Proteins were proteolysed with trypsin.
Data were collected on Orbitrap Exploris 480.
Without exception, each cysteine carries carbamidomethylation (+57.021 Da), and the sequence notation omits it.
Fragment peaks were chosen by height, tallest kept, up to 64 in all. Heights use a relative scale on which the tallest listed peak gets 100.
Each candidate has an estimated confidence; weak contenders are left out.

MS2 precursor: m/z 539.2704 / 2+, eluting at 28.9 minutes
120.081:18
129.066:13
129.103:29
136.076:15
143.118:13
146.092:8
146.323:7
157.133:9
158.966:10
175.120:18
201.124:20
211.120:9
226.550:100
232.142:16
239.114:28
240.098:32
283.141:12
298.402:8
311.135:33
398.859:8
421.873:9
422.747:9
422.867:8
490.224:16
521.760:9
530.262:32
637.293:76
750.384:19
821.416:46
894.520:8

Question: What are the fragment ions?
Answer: 175.120 is y(1), 232.142 is y(2), 490.224 is y(4), 637.293 is y(5), 750.384 is y(6), 821.416 is y(7), 239.114 is b(2)-18, 240.098 is b(2)-17, 311.135 is b(3)-17, 530.262 is p-18(2+), 120.081 is immonium F

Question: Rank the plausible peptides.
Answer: QQAIFEEGR
Estimated probability: 99%

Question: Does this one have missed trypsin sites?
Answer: No.

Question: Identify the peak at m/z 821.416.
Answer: m/z 821.416 is labelled y(7), which refers to the last 7 residues (AIFEEGR), charge 1+.

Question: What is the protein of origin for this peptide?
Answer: Cytochrome P450 (DAEQUDRAFT_706619, A0A165SD86, Daedalea quercina), residues 96 to 104 (shared; other genes: 1).

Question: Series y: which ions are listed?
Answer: y1, y2, y4, y5, y6 and y7.